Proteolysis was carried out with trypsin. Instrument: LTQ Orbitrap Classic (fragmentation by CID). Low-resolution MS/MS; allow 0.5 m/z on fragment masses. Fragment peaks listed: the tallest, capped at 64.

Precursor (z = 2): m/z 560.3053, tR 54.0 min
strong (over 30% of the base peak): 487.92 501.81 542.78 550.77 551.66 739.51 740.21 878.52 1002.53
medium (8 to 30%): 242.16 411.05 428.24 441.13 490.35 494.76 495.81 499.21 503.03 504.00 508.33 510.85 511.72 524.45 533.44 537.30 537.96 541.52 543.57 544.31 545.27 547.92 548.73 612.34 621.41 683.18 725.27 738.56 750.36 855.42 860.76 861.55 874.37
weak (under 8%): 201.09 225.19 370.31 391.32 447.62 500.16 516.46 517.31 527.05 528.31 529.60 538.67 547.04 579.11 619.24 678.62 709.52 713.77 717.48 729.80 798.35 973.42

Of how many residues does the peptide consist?
9 amino acid residues.

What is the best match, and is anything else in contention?
LQQELKDFV (prob. 0.99)

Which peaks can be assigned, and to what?
  508.33 y4
  621.41 y5
  750.36 y6
  878.52 y7
  504.00 y8 2+
  242.16 b2
  370.31 b3
  499.21 b4
  612.34 b5
  855.42 b7
  428.24 b7 2+
  1002.53 b8
  501.81 b8 2+
  225.19 b2-NH3
  551.66 prec-H2O 2+
  500.16 b4 13C

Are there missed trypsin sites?
1 in total, after K6.